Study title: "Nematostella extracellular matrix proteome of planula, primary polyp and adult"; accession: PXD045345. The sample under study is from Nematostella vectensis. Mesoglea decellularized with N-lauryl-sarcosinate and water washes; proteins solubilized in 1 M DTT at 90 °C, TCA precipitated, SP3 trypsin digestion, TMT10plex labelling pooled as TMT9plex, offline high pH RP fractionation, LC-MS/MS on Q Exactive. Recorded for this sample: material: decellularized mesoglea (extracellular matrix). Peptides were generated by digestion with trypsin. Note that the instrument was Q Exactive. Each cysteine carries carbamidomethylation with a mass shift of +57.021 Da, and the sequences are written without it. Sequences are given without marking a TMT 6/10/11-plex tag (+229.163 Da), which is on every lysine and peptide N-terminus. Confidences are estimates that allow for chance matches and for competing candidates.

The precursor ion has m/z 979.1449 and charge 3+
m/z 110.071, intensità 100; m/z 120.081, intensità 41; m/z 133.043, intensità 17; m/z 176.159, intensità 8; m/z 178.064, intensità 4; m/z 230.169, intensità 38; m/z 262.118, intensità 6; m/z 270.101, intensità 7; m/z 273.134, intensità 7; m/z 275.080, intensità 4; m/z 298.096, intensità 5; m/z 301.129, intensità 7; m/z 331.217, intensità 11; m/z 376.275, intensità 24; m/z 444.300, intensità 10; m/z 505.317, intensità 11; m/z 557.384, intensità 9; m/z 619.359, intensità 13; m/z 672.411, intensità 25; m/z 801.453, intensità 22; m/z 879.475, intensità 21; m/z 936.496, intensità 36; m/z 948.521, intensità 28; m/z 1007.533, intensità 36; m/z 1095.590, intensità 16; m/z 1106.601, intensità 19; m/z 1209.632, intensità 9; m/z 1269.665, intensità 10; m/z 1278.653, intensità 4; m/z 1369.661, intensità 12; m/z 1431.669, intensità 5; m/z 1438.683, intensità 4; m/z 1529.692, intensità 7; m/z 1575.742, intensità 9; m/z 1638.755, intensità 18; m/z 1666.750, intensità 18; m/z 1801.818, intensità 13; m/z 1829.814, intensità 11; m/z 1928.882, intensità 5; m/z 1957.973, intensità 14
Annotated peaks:
376.275: y1 +K
505.317: y2 +E
619.359: y3 +N
879.475: y5 +PY
936.496: y6 +G
1007.533: y7 +A
1106.601: y8 +V
1269.665: y9 +Y
331.217: b1 +T
444.300: b2 +L
557.384: b3 +L
672.411: b4 +D
801.453: b5 +E
948.521: b6 +F
1095.590: b7 +F
1209.632: b8 +N
1369.661: b9 +C
1529.692: b10 +C
1666.750: b11 +H
1829.814: b12 +Y
1928.882: b13 +V
1638.755: a11
1801.818: a12
262.118: int. FN
270.101: int. CH-CO
273.134: int. HY-CO
275.080: int. NC
298.096: int. CH
301.129: int. HY
110.071: immonium H
120.081: immonium F
133.043: immonium C(cam)
230.169: whole tag
Putative peptide: TLLDEFFNCCHYVAGPYNEK (0.99)
Modified residues: only the fixed ones
Calculated mass: 2934.4086 Da
Precursor mass error: +1.4 ppm
Bond coverage: 18 of 19
Source protein: Glucose-6-phosphate 1-dehydrogenase (NEMVEDRAFT_v1g246951, A7SRK6)
Species: Nematostella vectensis